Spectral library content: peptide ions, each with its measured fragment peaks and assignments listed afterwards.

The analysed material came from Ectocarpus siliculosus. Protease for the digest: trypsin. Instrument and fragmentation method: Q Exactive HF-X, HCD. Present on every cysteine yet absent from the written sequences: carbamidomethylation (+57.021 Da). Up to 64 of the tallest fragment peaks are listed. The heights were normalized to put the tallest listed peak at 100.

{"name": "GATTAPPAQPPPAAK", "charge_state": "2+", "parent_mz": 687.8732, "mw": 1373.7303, "mz": [108.166,129.066,129.103,147.113,155.082,159.077,173.092,175.120,185.092,200.103,212.103,218.150,226.119,230.114,238.120,256.129,276.155,282.145,283.141,295.140,300.155,313.150,315.203,331.162,338.183,339.167,340.163,349.151,356.193,366.177,374.204,384.188,389.240,394.210,395.230,402.199,413.239,438.751,458.235,472.274,483.294,487.277,488.295,490.289,542.283,558.299,559.309,580.346,587.338,589.348,600.316,616.348,617.342,643.358,644.367,660.383,670.378,671.355,679.360,827.447,876.491,973.548,1044.574,1148.593], "intensity": [3,3,11,9,4,4,4,15,8,5,8,7,5,6,4,7,4,3,3,12,4,15,7,4,3,6,6,7,5,24,3,20,5,9,4,7,5,6,4,3,6,77,4,6,13,4,14,49,3,6,6,3,100,5,12,100,16,5,5,4,10,80,4,4], "label": ["","b2","y1-H2O","y1","","","","","","","b3-H2O","y2","","b3","","","","","","","","b4-H2O","","b4","","","","","","","a5","b5-H2O","","int(PPAQ)","","b5","","y9^2","","","y5","y10^2","","","","","","y6","","","","","","","","","","","precursor-NH3^2","","y9","y10","",""]}
Estimated confidence: 99%

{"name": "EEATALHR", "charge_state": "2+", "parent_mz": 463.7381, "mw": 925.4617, "mz": [70.066,72.082,73.047,74.061,84.045,84.081,86.097,87.056,88.040,91.058,102.056,110.072,112.087,115.087,120.081,129.103,130.087,131.082,134.045,136.076,145.097,147.113,159.077,167.056,173.092,175.119,185.129,195.076,200.139,201.124,213.088,215.777,226.156,229.118,231.098,241.082,259.092,278.154,279.156,299.176,300.186,312.119,312.179,328.188,334.697,342.017,349.719,359.029,360.029,361.027,395.155,400.230,405.236,414.241,425.263,430.088,445.729,454.735,496.299,528.326,597.348,599.363,668.385,698.432], "intensity": [20,53,8,9,19,28,17,13,11,9,37,26,9,10,19,90,11,13,10,24,15,27,12,9,14,64,9,10,17,60,10,9,8,100,24,19,18,10,11,10,10,10,29,16,9,12,38,30,66,39,10,61,21,37,24,32,9,25,34,25,27,53,27,38], "label": ["","","","Imm-T","Imm-E-H2O","","Imm-L/I","","","","a1","Imm-H","Imm-R-NH3","","","","","","","","","","","","","y1","","","","","","","","","a2","b2-H2O","b2","","","y5^2","","b3-H2O","y2","","y6^2","","","","","","","","","","y3","","","precursor-H2O^2","y4","","y5","","y6",""]}
Estimated confidence: 99%

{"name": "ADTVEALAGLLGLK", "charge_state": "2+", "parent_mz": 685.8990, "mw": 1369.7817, "mz": [110.071,120.081,123.117,129.102,136.062,136.075,147.113,152.057,157.133,159.076,173.129,175.119,185.128,187.071,201.123,202.107,217.134,229.117,230.077,239.094,245.128,256.165,270.109,284.186,288.118,297.156,300.153,301.113,317.218,329.145,341.182,355.071,356.069,359.028,360.155,361.025,369.176,429.089,430.090,430.302,431.086,431.192,445.243,473.238,475.206,485.287,576.254,600.409,615.282,620.306,633.276,671.445,691.346,726.920,728.394,780.343,784.524,851.382,855.563,875.463,966.399,984.608,1080.449,1179.513], "intensity": [7,100,8,13,7,13,14,12,23,6,20,24,53,11,18,19,9,10,15,7,6,10,27,16,27,5,6,9,13,9,13,9,8,18,36,6,10,9,12,12,9,8,7,14,12,11,15,24,6,12,74,23,7,6,9,49,18,16,28,9,8,41,15,6], "label": ["","","","y1-H2O","","","y1","","","a2","","","","b2","","","","","","","","int(ALA)","b3-H2O","","b3","","int(VEA)","","y3","","","","","","","","b4-H2O","","","y4","","","","","","","","y6","","","","y7","","","","","y8","","y9","","","y10","",""]}
Estimated confidence: 99%

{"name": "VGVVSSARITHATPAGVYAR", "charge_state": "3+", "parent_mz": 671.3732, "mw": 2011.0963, "mz": [147.113,157.097,159.113,175.119,187.108,211.144,242.186,256.094,256.165,258.108,274.103,327.240,367.203,372.226,459.267,540.320,542.291,551.299,554.319,558.289,565.308,589.835,590.345,631.365,636.349,640.364,648.336,653.335,654.318,658.809,662.828,663.305,665.380,676.367,699.856,700.341,709.333,719.378,733.399,743.373,775.432,785.926,790.416,820.439,820.927,829.439,834.449,841.369,842.377,869.970,870.483,877.443,878.975,894.391,903.487,905.487,926.371,928.516,955.473,957.022,970.571,992.468,1101.588,1155.531], "intensity": [14,16,30,29,20,12,9,11,43,15,9,9,18,9,23,15,8,40,21,8,18,23,12,8,11,21,29,10,11,14,12,9,9,9,8,9,18,16,100,14,9,18,14,12,11,92,26,9,12,9,9,19,71,12,10,20,14,11,10,38,17,17,47,16], "label": ["","b2","int(VS-CO)","y1","int(VS)","","","","b3","","","","y7^2","","","","","","b11^2","","y5","b12^2","","","y6","b13^2","","","","","","","","","","","","","y7","","","y15^2","","y16-H2O^2","y16-NH3^2","y16^2","y8","","","y17-H2O^2","","","y17^2","","","y9","","y18^2","","y19^2","b10","","",""]}
Estimated confidence: 99%

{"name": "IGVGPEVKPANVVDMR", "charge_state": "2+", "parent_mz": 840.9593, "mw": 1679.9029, "mz": [120.081,129.102,130.087,136.076,147.113,155.082,171.113,175.119,199.108,210.025,227.103,228.170,244.166,274.187,284.124,306.159,326.172,331.209,355.198,372.224,383.192,404.034,421.187,440.214,454.270,482.263,511.289,515.281,520.257,525.306,535.290,539.281,553.298,624.375,634.357,652.369,677.858,696.837,706.372,712.435,748.373,754.357,755.908,780.464,784.417,784.918,809.389,811.412,813.480,823.433,824.446,831.950,832.447,861.408,901.455,974.471,1029.553,1128.620,1350.668,1354.728,1355.714,1375.757,1411.736,1412.762], "intensity": [9,28,4,12,9,5,9,24,6,7,16,5,4,14,19,94,12,12,13,8,19,6,5,5,8,4,7,4,4,5,5,10,8,8,7,11,16,6,30,4,5,4,15,11,17,18,4,5,19,5,5,16,25,8,100,6,37,14,4,9,6,16,8,5], "label": ["","","","","","int(GP)","b2","y1","int(PE-CO)","","int(PE)","int(VK)","","","int(GPE)","y2","int(PEV)","","","","int(VGPE)","","y3","","","","","y9^2","y4","a6","b6-H2O","","b6","a7","b7-H2O","b7","y12^2","","y13^2","","","","y14^2","b8","y15^2","y15^2+i","","","","","","precursor-H2O^2","precursor-NH3^2","","y8","","y9","y10","","","","b14","y13",""]}
Estimated confidence: 99%

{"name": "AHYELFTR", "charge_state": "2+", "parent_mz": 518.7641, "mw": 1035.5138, "mz": [72.082,84.045,84.081,86.097,104.054,110.072,112.088,120.081,129.103,130.087,136.076,136.087,147.113,149.045,166.061,167.055,169.134,175.120,181.109,183.113,185.165,192.077,197.129,201.087,201.124,203.121,209.104,222.656,229.118,231.116,239.095,281.051,287.177,299.062,344.691,344.977,359.028,361.198,372.167,415.037,436.908,442.581,442.915,443.250,453.721,483.247,486.288,501.251,535.236,536.321,556.798,565.306,585.322,606.331,613.278,614.842,633.352,654.365,654.859,662.817,663.375,665.362,753.391,828.425], "intensity": [23,7,12,76,7,29,8,22,20,8,13,7,13,26,15,26,22,56,28,12,17,25,10,7,22,21,83,26,12,9,7,27,17,100,10,20,14,10,12,24,12,100,74,25,9,27,7,8,7,12,11,15,10,8,9,7,7,11,18,12,21,21,10,53], "label": ["","Imm-E-H2O","","Imm-L/I","","Imm-H","Imm-R-NH3","Imm-F","","","Imm-Y","","","","","","","y1","a2","","","","","","","","b2","","","","","","","","","","","","b3","","","","","","","y7^2","","","","y4","","","","","","","","","","","","y5","","y6"]}
Estimated confidence: 99%